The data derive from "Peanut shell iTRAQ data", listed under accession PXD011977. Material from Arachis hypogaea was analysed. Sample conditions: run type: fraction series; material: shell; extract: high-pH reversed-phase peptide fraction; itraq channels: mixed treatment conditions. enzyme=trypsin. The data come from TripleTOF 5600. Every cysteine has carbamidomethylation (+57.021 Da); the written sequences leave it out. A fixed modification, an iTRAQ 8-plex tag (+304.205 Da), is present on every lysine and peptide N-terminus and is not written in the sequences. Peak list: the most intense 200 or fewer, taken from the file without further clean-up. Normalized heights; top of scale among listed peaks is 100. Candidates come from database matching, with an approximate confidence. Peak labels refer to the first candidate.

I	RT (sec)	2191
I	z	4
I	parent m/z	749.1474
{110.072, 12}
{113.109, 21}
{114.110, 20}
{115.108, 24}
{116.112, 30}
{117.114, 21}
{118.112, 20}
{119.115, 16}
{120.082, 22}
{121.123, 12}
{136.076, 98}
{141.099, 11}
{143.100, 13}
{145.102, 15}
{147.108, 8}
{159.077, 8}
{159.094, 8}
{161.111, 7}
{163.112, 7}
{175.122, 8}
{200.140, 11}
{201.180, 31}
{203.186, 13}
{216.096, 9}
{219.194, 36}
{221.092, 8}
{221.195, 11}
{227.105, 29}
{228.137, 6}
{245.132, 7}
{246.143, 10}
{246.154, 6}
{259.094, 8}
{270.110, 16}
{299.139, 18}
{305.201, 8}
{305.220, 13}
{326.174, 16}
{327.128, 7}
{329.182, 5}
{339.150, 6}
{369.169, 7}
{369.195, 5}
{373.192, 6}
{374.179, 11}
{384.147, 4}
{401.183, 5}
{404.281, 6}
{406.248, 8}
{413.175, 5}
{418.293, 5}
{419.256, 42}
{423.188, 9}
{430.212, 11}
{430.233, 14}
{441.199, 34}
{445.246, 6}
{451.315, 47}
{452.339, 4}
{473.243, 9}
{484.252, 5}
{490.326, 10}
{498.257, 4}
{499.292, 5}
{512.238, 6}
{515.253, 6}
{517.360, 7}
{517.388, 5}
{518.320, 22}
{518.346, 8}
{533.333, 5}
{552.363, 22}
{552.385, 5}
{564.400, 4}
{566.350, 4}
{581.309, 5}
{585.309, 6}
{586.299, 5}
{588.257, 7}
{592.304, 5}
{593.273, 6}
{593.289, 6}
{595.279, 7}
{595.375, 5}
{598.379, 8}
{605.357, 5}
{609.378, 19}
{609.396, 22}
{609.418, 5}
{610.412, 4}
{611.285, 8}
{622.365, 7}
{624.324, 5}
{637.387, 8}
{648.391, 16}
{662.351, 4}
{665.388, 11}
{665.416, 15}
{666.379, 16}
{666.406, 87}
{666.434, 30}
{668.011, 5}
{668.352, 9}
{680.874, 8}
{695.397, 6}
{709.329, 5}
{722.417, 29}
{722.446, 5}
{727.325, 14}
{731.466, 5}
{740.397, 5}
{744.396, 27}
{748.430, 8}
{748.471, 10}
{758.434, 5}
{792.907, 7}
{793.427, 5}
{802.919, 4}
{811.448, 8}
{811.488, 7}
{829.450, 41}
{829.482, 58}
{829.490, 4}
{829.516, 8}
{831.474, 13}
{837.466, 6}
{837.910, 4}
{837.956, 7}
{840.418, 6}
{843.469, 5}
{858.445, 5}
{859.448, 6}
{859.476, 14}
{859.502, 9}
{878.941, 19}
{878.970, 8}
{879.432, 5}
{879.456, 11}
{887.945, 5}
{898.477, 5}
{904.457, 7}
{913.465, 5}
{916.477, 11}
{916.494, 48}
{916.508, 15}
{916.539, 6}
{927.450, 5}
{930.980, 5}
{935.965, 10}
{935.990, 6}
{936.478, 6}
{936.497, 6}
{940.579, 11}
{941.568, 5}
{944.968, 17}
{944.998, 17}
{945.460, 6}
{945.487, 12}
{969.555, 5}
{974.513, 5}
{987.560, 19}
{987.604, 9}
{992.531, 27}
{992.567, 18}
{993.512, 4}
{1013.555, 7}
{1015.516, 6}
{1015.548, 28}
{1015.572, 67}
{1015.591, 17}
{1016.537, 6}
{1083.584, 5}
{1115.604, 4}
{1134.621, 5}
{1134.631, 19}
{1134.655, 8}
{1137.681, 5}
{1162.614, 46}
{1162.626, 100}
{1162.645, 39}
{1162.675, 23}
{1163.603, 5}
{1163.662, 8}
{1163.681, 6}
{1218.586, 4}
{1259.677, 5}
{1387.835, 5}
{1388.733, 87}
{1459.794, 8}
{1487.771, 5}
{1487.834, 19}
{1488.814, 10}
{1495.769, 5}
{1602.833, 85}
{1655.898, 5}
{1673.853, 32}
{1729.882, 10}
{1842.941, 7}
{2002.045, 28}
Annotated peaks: 451.315 y1 | 552.363 y2 | 609.396 y3 | 305.201 y3^2 | 666.406 y4 | 829.482 y5 | 992.531 y6 | 916.477 y14^2 | 419.256 b1 | 518.320 b2 | 665.388 b3 | 722.417 b4 | 859.476 b5 | 430.233 b5^2 | 916.494 b6 | 1015.572 b7 | 1162.626 b8 | 1259.677 b9 | 1388.733 b10 | 1487.771 b11 | 744.396 b11^2 | 1602.833 b12 | 1673.853 b13 | 887.945 b14^2 | 944.968 b15^2 | 2002.045 b16 | 648.391 y4-18 | 811.448 y5-18 | 974.513 y6-18 | 859.448 y13-17^2 | 898.477 b6-18 | 792.907 b12-18^2 | 878.941 b14-18^2 | 879.456 b14-17^2 | 935.965 b15-18^2 | 936.478 b15-17^2 | 490.326 a2 | 637.387 a3 | 831.474 a5 | 1134.631 a8 | 1459.794 a11 | 159.077 internal GT | 216.096 internal TN | 221.092 internal YG | 329.182 internal TNL | 441.199 internal PEVD | 473.243 internal VFPE | 512.238 internal PEVDA | 110.072 imm(H) | 136.076 imm(Y) | 113.109 tag reporter | 114.110 tag reporter | 115.108 tag reporter | 116.112 tag reporter | 117.114 tag reporter | 118.112 tag reporter | 119.115 tag reporter | 121.123 tag reporter
Suggested sequence: NVFGHGVFPEVDATNLYYGGTK (99%)
Mods: only the fixed ones; Calculated mass: 2992.5544 Da; Precursor error: +2.0 ppm; Bond coverage: 21 of 21